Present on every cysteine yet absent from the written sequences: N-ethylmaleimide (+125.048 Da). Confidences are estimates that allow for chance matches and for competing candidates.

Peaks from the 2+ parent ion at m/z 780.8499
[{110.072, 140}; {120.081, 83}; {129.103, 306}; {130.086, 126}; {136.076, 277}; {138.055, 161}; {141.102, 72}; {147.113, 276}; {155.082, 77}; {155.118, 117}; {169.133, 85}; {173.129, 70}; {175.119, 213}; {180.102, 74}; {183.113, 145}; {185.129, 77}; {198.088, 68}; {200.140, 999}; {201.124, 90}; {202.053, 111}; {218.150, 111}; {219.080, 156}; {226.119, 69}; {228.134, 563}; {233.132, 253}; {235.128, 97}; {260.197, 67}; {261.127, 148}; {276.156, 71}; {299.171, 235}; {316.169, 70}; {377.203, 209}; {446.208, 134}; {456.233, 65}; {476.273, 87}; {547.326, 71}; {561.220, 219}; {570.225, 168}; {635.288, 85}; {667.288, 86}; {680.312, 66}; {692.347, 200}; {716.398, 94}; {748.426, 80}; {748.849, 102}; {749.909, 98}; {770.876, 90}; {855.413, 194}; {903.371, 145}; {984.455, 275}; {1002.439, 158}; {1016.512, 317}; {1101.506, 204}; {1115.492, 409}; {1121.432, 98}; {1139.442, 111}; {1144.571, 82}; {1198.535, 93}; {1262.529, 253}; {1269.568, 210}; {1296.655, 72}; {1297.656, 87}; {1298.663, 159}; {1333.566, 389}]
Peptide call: NIAM(ox)MEYSEVTEK - 0.99
PTMs: oxidation on M4
Chemical formula: C65H105N15O25S2
Calculated monoisotopic mass: 1559.6847 Da
Error: +0.3 ppm
Bonds covered: 10 of 12
From protein: Serine/threonine-protein kinase Genghis Khan (gek, Q9W1B0)
Measured neutral mass: 1559.685 Da
Fragment annotation: 129.103 y1-H2O+, 130.086 y1-NH3+, 136.076 Imm-Y, 147.113 y1+, 173.129 int. VT-CO, 183.113 int. VT-H2O, 185.129 int. IA, 200.140 a2+, 201.124 int. VT, 219.080 int. AM(ox), 228.134 b2+, 276.156 y2+, 299.171 b3+, 377.203 y3+, 446.208 b4+, 476.273 y4+, 635.288 y11-CH4SO++, 667.288 y11++, 692.347 y6+, 748.849 precursor-CH4SO++, 855.413 y7+, 984.455 y8+, 1115.492 y9+, 1198.535 y10-CH4SO+, 1262.529 y10+, 1269.568 y11-CH4SO+, 1333.566 y11+

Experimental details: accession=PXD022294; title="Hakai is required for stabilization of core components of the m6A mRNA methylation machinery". Sample from Drosophila melanogaster. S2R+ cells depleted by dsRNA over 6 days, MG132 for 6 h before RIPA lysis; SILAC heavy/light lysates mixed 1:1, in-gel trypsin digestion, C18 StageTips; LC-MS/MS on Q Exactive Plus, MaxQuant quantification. The sample: strain: S2R+; material: cells; genotype: control knockdown (lacZ dsRNA). Protease for the digest: trypsin. Fragment spectra were generated by HCD and measured on Q Exactive Plus.